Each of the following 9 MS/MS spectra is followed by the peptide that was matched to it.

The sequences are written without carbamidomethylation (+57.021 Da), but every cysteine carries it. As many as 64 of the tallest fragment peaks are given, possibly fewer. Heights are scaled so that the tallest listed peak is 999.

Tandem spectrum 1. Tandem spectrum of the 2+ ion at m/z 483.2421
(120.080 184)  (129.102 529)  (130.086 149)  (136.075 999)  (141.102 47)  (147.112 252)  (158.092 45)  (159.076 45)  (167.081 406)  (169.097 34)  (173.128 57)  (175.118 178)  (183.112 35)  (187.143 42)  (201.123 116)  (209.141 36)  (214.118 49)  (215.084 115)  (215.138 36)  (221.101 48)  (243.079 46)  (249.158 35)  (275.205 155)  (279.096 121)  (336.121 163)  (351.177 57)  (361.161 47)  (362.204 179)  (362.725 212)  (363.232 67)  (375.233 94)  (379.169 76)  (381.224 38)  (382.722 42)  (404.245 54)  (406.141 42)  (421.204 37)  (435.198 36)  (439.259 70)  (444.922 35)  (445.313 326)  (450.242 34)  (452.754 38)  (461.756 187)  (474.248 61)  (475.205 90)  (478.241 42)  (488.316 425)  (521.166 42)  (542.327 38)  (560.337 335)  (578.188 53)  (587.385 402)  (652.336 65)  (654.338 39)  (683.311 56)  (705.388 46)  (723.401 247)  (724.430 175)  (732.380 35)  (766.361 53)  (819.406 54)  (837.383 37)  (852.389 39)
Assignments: 147.112 y(1) | 275.205 y(2) | 445.313 y(4) | 560.337 y(5) | 723.401 y(6) | 362.204 y(6)++ | 243.079 b(2) | 406.141 b(3) | 521.166 b(4) | 578.188 b(5) | 129.102 y(1)-H2O | 130.086 y(1)-NH3 | 542.327 y(5)-H2O | 705.388 y(6)-H2O | 215.084 a(2) | 136.075 Imm-Y
ID: [Gln->pyro-Glu]-QMYDGLKK
Est. probability: 0.99
Alternative assignments: nothing close
Molecular formula: C43H68N10O13S
Measured neutral mass: 964.470 Da

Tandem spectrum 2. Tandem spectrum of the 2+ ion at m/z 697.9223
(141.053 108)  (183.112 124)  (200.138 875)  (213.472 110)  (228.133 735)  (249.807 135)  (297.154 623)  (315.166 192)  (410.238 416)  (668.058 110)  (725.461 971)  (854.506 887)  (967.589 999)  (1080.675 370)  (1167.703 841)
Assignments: 725.461 y(7) | 854.506 y(8) | 967.589 y(9) | 1080.675 y(10) | 1167.703 y(11) | 228.133 b(2) | 315.166 b(3) | 297.154 b(3)-H2O | 410.238 b(4)-H2O | 200.138 a(2)
ID: NLSLIEPLIGGIR
Est. probability: 0.90
Alternative assignments: nothing close
Molecular formula: C63H111N17O18
Measured neutral mass: 1393.830 Da

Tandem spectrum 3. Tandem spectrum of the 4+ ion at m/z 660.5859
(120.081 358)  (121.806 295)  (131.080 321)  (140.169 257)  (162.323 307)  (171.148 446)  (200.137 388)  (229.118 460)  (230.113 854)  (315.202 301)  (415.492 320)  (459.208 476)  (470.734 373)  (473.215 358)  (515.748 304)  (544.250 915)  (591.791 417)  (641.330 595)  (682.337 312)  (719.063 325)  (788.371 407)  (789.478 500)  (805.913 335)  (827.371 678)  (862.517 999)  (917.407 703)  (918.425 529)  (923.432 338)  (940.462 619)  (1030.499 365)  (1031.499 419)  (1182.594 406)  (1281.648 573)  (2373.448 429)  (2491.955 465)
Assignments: 827.371 y(7) | 940.462 y(8) | 470.734 y(8)++ | 1182.594 y(10) | 591.791 y(10)++ | 1281.648 y(11) | 641.330 y(11)++ | 473.215 b(4) | 544.250 b(5) | 788.371 b(7) | 917.407 b(8) | 459.208 b(8)++ | 1030.499 b(9) | 515.748 b(9)++ | 923.432 y(8)-NH3 | 229.118 internal VE | 230.113 internal TQ | 120.081 Imm-F | 1031.499 b(9) isotope
ID: ATHYAPFEITQVVEILNTENHGR
Est. probability: 0.90
Alternative assignments: nothing close
Molecular formula: C117H179N33O37
Measured neutral mass: 2638.314 Da

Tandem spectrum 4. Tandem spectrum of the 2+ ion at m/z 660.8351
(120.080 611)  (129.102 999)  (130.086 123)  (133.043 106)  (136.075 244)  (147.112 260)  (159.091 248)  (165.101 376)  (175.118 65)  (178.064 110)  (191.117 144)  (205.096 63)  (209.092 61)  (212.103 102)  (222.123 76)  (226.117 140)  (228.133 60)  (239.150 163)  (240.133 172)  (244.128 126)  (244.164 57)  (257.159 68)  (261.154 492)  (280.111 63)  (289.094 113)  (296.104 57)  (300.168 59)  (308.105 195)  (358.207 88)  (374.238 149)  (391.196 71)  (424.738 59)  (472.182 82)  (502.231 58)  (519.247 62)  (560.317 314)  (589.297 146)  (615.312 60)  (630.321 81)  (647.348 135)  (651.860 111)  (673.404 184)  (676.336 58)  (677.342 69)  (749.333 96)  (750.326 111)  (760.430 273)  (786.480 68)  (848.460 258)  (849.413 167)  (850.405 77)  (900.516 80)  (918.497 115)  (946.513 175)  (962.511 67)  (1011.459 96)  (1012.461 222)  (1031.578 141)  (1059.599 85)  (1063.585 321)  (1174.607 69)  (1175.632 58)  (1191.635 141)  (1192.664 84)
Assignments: 147.112 y(1) | 244.164 y(2) | 358.207 y(3) | 848.460 y(7) | 424.738 y(7)++ | 962.511 y(8) | 129.102 y(1)-H2O | 130.086 y(1)-NH3 | 212.103 b(3)-H2O | 120.080 Imm-F
ID: ASAENPFFVNPK
Est. probability: 0.90
Alternative assignments: nothing close
Molecular formula: C61H89N15O18
Measured neutral mass: 1319.656 Da

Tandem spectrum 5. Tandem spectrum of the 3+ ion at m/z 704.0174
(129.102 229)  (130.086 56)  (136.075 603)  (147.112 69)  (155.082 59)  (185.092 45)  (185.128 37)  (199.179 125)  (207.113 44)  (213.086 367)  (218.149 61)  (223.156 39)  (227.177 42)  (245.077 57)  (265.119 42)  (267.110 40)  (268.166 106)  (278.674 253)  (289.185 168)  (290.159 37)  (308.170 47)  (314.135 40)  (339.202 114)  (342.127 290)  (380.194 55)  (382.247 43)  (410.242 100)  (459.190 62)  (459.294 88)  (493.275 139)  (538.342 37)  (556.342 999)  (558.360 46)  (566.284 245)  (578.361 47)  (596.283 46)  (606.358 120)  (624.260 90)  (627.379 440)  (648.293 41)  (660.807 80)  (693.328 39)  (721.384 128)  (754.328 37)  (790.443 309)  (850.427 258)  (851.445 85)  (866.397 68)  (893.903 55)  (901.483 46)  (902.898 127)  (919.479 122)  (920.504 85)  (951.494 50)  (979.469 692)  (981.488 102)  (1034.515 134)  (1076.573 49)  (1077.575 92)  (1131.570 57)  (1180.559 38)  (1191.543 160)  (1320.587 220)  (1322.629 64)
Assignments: 147.112 y(1) | 218.149 y(2) | 289.185 y(3) | 459.294 y(5) | 556.342 y(6) | 278.674 y(6)++ | 627.379 y(7) | 790.443 y(8) | 919.479 y(9) | 1034.515 y(10) | 1131.570 y(11) | 566.284 y(11)++ | 227.177 b(2) | 493.275 b(4) | 606.358 b(5) | 721.384 b(6) | 850.427 b(7) | 979.469 b(8) | 1191.543 b(10) | 596.283 b(10)++ | 1320.587 b(11) | 660.807 b(11)++ | 129.102 y(1)-H2O | 130.086 y(1)-NH3 | 901.483 y(9)-H2O | 199.179 a(2) | 578.361 a(5) | 155.082 internal PG | 185.092 internal PD-CO | 185.128 internal IA | 213.086 internal PD | 245.077 internal DE | 267.110 internal EH | 268.166 internal PGI | 339.202 internal APGI | 342.127 internal EPD | 380.194 internal LEH | 136.075 Imm-Y
ID: LLEHIDEEPDEYAPGIAAK
Est. probability: 0.99
Alternative assignments: nothing close
Molecular formula: C94H144N22O33
Measured neutral mass: 2109.030 Da

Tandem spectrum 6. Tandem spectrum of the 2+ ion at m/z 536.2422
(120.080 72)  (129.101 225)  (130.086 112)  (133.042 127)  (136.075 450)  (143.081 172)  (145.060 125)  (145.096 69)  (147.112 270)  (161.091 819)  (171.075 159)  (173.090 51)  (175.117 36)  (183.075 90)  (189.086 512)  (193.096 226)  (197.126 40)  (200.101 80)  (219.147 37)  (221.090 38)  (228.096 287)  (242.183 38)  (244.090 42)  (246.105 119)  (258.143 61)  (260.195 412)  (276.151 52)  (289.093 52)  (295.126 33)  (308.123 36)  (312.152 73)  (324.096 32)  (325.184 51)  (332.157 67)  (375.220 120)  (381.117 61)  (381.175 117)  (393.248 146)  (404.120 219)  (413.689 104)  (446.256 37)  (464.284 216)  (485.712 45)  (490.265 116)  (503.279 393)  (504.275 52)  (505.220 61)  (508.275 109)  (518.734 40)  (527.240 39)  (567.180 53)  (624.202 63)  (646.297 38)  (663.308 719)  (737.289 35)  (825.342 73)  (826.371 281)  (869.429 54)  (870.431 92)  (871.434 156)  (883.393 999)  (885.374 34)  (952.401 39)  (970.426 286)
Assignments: 147.112 y(1) | 260.195 y(2) | 375.220 y(3) | 446.256 y(4) | 503.279 y(5) | 663.308 y(6) | 332.157 y(6)++ | 826.371 y(7) | 413.689 y(7)++ | 883.393 y(8) | 970.426 y(9) | 485.712 y(9)++ | 189.086 b(2) | 246.105 b(3) | 129.101 y(1)-H2O | 130.086 y(1)-NH3 | 242.183 y(2)-H2O | 171.075 b(2)-H2O | 228.096 b(3)-H2O | 161.091 a(2) | 145.060 internal SG | 193.096 internal GY-CO | 221.090 internal GY | 244.090 internal GAD | 289.093 internal CGA | 308.123 internal SGY | 381.117 internal GYC | 404.120 internal CGAD | 133.042 Imm-C(cam) | 136.075 Imm-Y
ID: TSGYCGADLK
Est. probability: 0.99
Alternative assignments: nothing close
Molecular formula: C44H70N12O17S
Measured neutral mass: 1070.470 Da

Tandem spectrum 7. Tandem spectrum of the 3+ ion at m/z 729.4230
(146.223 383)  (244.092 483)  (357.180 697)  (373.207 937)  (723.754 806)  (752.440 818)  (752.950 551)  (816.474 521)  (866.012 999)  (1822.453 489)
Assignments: 373.207 y(3) | 752.440 y(13)++ | 816.474 y(14)++ | 866.012 y(15)++ | 244.092 b(2) | 357.180 b(3) | 723.754 prec-NH3+++
ID: QDLVVQPVRPNLLVELPEK
Est. probability: 0.90
Alternative assignments: nothing close
Molecular formula: C99H168N26O29
Measured neutral mass: 2185.247 Da

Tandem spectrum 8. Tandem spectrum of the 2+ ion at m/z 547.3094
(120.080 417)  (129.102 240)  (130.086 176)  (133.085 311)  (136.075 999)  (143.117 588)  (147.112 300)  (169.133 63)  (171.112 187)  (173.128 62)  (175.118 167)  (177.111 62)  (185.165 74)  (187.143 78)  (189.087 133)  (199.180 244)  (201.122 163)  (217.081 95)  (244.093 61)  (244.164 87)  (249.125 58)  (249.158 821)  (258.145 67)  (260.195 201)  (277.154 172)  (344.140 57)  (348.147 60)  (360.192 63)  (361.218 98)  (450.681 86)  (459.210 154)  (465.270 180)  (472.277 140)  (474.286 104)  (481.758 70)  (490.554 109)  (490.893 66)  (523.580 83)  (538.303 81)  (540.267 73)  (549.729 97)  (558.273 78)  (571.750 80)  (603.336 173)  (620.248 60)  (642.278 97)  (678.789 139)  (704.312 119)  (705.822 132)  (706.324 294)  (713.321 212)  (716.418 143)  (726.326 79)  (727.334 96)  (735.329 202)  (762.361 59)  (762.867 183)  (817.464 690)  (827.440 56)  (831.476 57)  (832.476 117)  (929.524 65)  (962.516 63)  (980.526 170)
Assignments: 147.112 y(1) | 260.195 y(2) | 474.286 y(4) | 603.336 y(5) | 716.418 y(6) | 817.464 y(7) | 980.526 y(8) | 277.154 b(2) | 129.102 y(1)-H2O | 130.086 y(1)-NH3 | 962.516 y(8)-H2O | 481.758 y(8)-H2O++ | 360.192 b(3)-H2O | 249.158 a(2) | 538.303 prec-H2O++ | 459.210 internal TIED | 136.075 Imm-Y
ID: LYTIEDVIK
Est. probability: 0.99
Alternative assignments: nothing close
Molecular formula: C51H84N10O16
Measured neutral mass: 1092.604 Da

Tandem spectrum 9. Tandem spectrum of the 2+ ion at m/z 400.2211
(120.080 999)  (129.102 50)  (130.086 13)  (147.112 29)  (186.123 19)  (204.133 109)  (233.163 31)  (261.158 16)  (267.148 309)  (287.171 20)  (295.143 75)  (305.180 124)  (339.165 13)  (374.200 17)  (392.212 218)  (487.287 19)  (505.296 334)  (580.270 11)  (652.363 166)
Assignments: 147.112 y(1) | 204.133 y(2) | 305.180 y(3) | 392.212 y(4) | 505.296 y(5) | 652.363 y(6) | 295.143 b(2) | 129.102 y(1)-H2O | 130.086 y(1)-NH3 | 186.123 y(2)-H2O | 287.171 y(3)-H2O | 374.200 y(4)-H2O | 487.287 y(5)-H2O | 267.148 a(2) | 233.163 internal FI-CO | 261.158 internal FI | 120.080 Imm-F
ID: FFISTGK
Est. probability: 0.99
Alternative assignments: nothing close
Molecular formula: C39H58N8O10
Measured neutral mass: 798.428 Da

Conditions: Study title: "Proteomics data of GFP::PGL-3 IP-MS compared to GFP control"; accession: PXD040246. Taxon: Caenorhabditis elegans. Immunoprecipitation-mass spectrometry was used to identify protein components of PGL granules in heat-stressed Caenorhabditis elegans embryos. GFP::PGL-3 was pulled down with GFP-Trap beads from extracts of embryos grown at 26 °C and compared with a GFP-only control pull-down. The protease used was trypsin. MS2 spectra: HCD, acquired on Orbitrap Exploris 480.